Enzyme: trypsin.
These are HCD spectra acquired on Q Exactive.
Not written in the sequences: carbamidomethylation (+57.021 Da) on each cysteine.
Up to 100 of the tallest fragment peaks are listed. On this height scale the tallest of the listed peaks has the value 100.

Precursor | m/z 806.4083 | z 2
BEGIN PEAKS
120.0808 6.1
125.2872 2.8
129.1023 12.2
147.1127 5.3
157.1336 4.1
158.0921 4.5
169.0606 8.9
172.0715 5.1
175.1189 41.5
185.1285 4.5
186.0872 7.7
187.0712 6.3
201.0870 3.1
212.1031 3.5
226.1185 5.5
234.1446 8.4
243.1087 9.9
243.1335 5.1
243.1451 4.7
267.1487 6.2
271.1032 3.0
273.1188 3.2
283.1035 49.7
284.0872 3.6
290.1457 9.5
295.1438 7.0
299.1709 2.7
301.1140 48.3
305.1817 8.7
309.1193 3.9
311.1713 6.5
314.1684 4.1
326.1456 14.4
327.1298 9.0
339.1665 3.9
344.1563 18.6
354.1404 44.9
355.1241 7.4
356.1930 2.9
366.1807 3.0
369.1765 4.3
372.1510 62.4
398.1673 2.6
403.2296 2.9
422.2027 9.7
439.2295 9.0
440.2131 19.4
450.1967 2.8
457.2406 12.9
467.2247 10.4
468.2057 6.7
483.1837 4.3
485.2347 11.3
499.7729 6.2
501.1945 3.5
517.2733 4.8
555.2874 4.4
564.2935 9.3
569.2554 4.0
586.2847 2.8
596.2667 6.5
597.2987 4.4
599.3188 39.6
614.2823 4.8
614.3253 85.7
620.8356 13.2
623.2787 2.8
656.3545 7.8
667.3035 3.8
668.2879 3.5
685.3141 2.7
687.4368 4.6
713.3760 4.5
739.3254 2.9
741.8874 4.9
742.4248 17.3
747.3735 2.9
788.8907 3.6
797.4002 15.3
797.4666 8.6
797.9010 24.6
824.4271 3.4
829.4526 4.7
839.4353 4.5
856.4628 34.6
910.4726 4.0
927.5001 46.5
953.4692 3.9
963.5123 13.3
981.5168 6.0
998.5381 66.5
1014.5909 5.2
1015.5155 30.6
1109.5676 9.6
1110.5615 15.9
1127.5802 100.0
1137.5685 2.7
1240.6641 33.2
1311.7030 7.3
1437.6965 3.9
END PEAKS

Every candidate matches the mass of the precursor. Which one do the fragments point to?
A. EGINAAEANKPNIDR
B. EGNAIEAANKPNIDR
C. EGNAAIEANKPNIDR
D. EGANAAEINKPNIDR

EGNAIEAANKPNIDR, listed as B.

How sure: 0.99
Explained peaks: {"internal AI-CO": 157.13, "y_1-NH3": 158.09, "b_2-H2O": 169.06, "internal GN": 172.07, "y_1": 175.12, "internal AI": 185.13, "internal NA": 186.09, "b_2": 187.07, "internal EA": 201.09, "internal PN": 212.10, "internal GNA": 243.11, "internal IE": 243.13, "internal NK": 243.15, "a_3": 273.12, "b_3-H2O": 283.10, "b_3-NH3": 284.09, "y_2": 290.15, "internal NAI": 299.17, "b_3": 301.11, "internal AIE": 314.17, "a_4": 344.16, "b_4-H2O": 354.14, "b_4-NH3": 355.12, "internal GNAI": 356.19, "b_4": 372.15, "y_3": 403.23, "internal PNID": 440.21, "a_5": 457.24, "b_5-H2O": 467.22, "b_5-NH3": 468.21, "b_5": 485.23, "y_9++": 499.77, "y_4": 517.27, "y_10-H2O++": 555.29, "y_10++": 564.29, "a_6": 586.28, "b_6-H2O": 596.27, "y_5-NH3": 597.30, "b_6": 614.28, "y_5": 614.33, "y_11++": 620.84, "y_12++": 656.35, "b_7-H2O": 667.30, "b_7-NH3": 668.29, "b_7": 685.31, "y_13++": 713.38, "b_8-NH3": 739.33, "y_14++": 741.89, "y_6": 742.42, "precursor-H2O++": 797.40, "precursor-NH3++": 797.90, "y_7-NH3": 839.44, "y_7": 856.46, "y_8-NH3": 910.47, "y_8": 927.50, "y_9-NH3": 981.52, "y_9": 998.54, "y_10-H2O": 1109.57, "y_10-NH3": 1110.56, "y_10": 1127.58, "y_11": 1240.66, "y_12": 1311.70, "b_14": 1437.70}